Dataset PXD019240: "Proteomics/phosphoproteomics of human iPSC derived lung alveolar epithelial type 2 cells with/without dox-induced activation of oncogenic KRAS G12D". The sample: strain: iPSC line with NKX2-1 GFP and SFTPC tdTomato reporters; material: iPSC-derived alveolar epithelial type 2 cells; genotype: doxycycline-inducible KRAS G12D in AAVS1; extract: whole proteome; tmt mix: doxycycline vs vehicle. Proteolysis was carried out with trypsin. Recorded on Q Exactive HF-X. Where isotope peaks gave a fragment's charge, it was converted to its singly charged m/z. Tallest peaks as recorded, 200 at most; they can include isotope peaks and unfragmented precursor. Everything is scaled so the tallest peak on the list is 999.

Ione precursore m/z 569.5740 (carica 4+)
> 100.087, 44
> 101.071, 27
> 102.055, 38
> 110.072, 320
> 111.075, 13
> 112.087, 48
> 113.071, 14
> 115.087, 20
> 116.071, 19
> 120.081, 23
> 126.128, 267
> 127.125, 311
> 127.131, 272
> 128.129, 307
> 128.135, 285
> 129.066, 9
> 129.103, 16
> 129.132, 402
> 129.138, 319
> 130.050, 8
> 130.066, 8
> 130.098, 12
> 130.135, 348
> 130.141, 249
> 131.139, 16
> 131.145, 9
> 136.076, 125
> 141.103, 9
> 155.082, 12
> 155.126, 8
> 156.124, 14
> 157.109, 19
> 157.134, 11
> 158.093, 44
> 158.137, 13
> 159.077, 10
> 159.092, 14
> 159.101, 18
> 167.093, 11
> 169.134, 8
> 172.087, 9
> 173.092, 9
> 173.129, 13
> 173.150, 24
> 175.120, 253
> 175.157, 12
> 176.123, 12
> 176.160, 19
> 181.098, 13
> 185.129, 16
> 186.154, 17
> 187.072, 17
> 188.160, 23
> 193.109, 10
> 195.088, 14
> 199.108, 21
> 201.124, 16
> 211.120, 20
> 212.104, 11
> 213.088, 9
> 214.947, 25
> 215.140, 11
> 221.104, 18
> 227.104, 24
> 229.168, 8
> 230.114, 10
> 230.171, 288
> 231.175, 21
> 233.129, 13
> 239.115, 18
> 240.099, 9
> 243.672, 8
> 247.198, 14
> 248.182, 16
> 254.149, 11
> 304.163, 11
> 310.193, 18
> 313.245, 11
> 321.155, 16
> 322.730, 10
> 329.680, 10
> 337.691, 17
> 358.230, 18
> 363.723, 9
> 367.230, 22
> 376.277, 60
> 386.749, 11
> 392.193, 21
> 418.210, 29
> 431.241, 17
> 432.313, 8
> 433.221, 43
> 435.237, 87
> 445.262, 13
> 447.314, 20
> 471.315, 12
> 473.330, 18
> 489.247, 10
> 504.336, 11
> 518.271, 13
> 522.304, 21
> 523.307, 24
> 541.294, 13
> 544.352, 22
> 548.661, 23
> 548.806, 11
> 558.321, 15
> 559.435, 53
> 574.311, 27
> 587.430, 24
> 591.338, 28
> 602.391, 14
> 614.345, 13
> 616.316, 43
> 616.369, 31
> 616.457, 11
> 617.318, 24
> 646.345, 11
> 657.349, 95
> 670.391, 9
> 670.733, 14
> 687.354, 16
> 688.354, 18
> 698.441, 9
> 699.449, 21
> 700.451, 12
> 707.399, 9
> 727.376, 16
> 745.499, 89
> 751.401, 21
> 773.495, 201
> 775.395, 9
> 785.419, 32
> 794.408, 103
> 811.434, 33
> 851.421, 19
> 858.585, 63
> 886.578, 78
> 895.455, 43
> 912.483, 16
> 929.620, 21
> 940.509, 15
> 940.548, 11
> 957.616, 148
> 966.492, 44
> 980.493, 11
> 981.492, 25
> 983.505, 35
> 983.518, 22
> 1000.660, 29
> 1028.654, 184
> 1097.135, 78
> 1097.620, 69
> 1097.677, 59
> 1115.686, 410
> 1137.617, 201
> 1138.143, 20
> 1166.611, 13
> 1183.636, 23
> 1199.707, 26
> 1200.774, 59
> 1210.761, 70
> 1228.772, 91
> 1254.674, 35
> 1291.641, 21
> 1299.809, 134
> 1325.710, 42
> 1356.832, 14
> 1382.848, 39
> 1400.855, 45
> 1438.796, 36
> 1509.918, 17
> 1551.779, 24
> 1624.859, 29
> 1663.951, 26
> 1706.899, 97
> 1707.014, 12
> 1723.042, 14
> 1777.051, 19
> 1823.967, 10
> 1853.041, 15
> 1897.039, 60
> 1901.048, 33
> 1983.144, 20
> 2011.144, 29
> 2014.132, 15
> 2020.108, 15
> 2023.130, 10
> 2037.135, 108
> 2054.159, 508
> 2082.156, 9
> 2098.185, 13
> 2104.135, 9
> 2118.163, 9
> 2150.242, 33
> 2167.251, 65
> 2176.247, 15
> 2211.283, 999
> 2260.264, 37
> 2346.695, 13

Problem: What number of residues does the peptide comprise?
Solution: 16 residues long.

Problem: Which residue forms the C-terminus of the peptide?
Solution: Residue: arginine (R).

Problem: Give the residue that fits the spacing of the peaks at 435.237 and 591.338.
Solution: The peaks are 156.101 apart, matching arginine (R) with residue mass 156.101.

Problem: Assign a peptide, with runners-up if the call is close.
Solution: (tmt)-K(tmt)GEIAASIATHM(ox)RPYR
How sure: high, 99%
Lower-ranked matches: n/a

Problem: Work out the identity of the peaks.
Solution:
102.055,imm(E)
110.072,imm(H)
111.075,imm(H) isotope
112.087,imm(R-NH3)
126.128,reporter ion
127.125,reporter ion
127.131,reporter ion
128.129,reporter ion
128.135,reporter ion
129.132,reporter ion
129.138,reporter ion
130.135,reporter ion
130.141,reporter ion
131.139,reporter ion
131.145,reporter ion
136.076,imm(Y)
157.109,y1-H2O
158.093,y1-NH3
175.120,y1
176.123,y1 isotope
212.104,int. AAS-H2O
230.114,int. AAS
230.171,intact tag
231.175,intact tag isotope
321.155,y2-NH3
322.730,b2^2+
418.210,y3-NH3
435.237,y3
559.435,a1
574.311,y4-NH3
587.430,b1
591.338,y4
616.457,a2
745.499,a3
773.495,b3
811.434,y6-CH4SO
858.585,a4
886.578,b4
912.483,y7-CH4SO
929.620,a5
957.616,b5
983.518,y8-CH4SO
1000.660,a6
1028.654,b6
1097.677,b7-H2O
1115.686,b7
1138.143,p^2+
1183.636,y10-CH4SO
1200.774,a8
1210.761,b8-H2O
1228.772,b8
1254.674,y11-CH4SO
1299.809,b9
1325.710,y12-CH4SO
1382.848,b10-H2O
1400.855,b10
1438.796,y13-CH4SO
1624.859,y15-CH4SO
1777.051,b13-CH4SO

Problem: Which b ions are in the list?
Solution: b1, b2, b3, b4, b5, b6, b7, b8, b9 and b10.

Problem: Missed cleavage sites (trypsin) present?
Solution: The chain stayed uncut after K1, which makes 1.

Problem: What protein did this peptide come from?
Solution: Protein SCO1 homolog, mitochondrial (SCO1, O75880), residues 283 to 298.